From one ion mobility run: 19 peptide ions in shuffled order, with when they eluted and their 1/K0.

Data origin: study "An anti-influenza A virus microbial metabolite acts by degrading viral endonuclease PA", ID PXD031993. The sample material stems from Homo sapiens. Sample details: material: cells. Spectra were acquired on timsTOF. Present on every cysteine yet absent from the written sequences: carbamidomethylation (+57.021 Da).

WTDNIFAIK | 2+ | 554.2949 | 60.3 min | 0.876
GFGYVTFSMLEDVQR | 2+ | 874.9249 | 78.3 min | 1.125
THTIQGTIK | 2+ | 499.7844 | 8.0 min | 0.849
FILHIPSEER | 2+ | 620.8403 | 34.1 min | 0.974
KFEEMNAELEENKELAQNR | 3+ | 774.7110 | 30.3 min | 0.992
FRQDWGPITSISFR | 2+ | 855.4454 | 61.4 min | 1.099
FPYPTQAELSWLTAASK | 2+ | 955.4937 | 80.0 min | 1.177
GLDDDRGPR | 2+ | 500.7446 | 7.3 min | 0.862
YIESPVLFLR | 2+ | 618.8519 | 70.2 min | 0.917
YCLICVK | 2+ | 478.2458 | 37.3 min | 0.826
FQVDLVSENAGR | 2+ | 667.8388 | 43.0 min | 0.962
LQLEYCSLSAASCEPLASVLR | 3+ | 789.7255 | 78.0 min | 0.954
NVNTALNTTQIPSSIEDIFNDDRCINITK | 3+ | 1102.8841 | 79.1 min | 1.143
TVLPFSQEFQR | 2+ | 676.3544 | 56.5 min | 0.985
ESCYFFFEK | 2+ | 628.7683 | 58.0 min | 0.935
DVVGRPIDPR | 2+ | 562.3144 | 17.9 min | 0.925
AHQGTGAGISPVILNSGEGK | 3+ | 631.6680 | 32.7 min | 0.865
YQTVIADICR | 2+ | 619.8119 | 39.3 min | 0.920
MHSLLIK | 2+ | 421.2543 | 21.6 min | 0.797